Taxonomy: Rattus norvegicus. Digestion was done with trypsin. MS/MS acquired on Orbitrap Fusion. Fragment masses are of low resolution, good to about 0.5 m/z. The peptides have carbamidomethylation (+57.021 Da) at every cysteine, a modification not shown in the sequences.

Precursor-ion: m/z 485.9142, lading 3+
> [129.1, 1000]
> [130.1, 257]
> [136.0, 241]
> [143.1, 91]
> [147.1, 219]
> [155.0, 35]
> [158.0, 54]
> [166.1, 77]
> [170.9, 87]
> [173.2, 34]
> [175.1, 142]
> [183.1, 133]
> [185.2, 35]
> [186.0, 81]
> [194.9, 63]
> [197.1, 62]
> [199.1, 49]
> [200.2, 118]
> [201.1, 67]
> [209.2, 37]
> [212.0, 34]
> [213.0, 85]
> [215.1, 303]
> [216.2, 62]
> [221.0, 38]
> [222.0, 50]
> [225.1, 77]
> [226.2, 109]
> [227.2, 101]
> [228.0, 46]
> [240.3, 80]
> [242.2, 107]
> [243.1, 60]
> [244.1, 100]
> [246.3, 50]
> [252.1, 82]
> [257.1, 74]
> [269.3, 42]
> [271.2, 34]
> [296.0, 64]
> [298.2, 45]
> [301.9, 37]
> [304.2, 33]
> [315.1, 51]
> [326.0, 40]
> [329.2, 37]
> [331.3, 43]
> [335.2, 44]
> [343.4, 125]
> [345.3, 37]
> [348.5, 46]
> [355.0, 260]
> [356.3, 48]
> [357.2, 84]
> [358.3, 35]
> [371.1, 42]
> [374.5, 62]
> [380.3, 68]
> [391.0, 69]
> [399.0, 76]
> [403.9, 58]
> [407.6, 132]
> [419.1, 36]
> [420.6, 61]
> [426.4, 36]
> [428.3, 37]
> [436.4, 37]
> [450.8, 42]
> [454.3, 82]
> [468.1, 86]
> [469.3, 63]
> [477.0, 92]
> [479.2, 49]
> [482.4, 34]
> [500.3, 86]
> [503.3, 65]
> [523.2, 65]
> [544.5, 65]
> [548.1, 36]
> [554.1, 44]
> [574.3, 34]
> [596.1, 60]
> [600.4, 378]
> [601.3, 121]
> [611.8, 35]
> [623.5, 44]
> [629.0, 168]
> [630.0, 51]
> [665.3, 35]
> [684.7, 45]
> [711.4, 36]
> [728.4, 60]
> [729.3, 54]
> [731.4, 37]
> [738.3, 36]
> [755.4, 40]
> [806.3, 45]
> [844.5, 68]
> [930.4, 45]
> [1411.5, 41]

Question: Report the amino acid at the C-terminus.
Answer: The residue is arginine (R).

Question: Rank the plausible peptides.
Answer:
* AQGLSGQEAEGPRR (prob. 99%)

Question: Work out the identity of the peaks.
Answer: 129.1 b3²⁺ | 600.4 y11²⁺ | 215.1 y3²⁺ | 629.0 y12²⁺ | 175.1 y1 | 183.1 b2-NH3 | 407.6 y7²⁺ | 343.4 y6²⁺ | 200.2 b2 | 468.1 y4-NH3 | 500.3 y9²⁺ | 257.1 b3 | 331.3 y2 | 428.3 y3

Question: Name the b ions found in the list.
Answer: b2 and b3.

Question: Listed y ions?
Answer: y1, y2, y3, y6, y7, y9, y11 and y12.

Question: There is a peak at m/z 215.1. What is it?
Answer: m/z 215.1 represents y3²⁺, namely the last 3 residues (PRR), charge 2+.

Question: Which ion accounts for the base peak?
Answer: The m/z 129.1 peak is b3²⁺, meaning the first 3 residues (AQG), charge 2+.